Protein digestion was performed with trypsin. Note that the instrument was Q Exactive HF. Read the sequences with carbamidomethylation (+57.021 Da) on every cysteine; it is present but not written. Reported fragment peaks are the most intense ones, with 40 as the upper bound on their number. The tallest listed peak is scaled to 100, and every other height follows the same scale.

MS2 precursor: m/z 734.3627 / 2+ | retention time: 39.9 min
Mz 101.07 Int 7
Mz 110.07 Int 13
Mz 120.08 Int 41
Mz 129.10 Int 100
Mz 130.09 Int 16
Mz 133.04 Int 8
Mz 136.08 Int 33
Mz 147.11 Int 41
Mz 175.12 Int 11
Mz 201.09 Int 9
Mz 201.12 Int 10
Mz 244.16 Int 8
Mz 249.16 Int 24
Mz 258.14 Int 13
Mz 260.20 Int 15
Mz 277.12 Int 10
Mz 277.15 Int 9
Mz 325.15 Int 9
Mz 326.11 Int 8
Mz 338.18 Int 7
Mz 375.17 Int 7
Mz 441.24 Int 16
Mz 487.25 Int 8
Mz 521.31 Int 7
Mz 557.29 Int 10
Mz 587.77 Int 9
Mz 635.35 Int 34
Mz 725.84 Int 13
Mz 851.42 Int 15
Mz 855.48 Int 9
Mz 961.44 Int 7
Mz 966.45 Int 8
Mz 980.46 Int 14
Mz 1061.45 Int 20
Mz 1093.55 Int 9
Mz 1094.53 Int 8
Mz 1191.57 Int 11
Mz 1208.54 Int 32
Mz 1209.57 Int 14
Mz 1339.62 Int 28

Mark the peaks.
129.10 → y_1-H2O
147.11 → y_1
120.08 → F immonium
1339.62 → y_11
1061.45 → b_9
130.09 → y_1-NH3
851.42 → y_7
260.20 → y_2
980.46 → y_8
725.84 → p-NH3^2+
1093.55 → y_9
521.31 → y_4
375.17 → b_3

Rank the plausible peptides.
KMDLENSENFIK (confidence 0.99)

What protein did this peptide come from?
Calcium-transporting ATPase (LOC116307218, A0A6P8J171, Actinia tenebrosa), residues 578 to 589.

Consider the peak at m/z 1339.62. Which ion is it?
Assignment for m/z 1339.62: y_11, i.e. the last 11 residues (MDLENSENFIK), charge 1+.

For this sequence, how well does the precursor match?
The error is +2.3 ppm, given a calculated m/z of 734.3610.